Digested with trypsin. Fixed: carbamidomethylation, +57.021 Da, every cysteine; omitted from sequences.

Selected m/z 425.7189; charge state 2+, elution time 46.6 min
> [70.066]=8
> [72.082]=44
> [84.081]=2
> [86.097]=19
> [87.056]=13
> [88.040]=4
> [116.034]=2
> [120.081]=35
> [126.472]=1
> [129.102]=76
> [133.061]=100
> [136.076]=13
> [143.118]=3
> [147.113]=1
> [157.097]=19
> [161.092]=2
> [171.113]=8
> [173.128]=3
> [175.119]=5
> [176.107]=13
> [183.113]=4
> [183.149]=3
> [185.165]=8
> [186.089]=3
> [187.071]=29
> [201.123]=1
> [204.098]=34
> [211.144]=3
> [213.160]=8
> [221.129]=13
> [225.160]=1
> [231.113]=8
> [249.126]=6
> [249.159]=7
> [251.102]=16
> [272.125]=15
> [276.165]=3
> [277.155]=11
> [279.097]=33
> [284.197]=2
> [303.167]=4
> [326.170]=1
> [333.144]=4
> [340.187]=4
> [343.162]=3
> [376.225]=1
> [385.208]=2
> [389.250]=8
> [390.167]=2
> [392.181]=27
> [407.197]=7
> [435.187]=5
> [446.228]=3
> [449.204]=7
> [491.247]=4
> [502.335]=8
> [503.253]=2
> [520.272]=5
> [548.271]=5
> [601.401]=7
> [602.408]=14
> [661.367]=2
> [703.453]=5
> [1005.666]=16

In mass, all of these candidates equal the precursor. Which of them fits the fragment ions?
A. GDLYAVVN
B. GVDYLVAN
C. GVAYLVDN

GVDYLVAN (B). The number of matched b and y ions is 2 for A, 7 for B and 2 for C.

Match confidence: confident
Ions assigned: 133.06 [y1], 204.10 [y2], 303.17 [y3], 157.10 [b2], 272.13 [b3], 435.19 [b4], 548.27 [b5], 116.03 [y1-NH3], 186.09 [y2-H2O], 187.07 [y2-NH3], 129.10 [a2], 143.12 [internal VA-CO], 171.11 [internal VA], 185.17 [internal LV-CO], 213.16 [internal LV], 249.16 [internal YL-CO], 251.10 [internal DY-CO], 277.16 [internal YL], 279.10 [internal DY], 284.20 [internal LVA], 376.23 [internal YLV], 392.18 [internal DYL], 491.25 [internal VDYL], 72.08 [imm V], 86.10 [imm L/I], 87.06 [imm N], 88.04 [imm D], 136.08 [imm Y]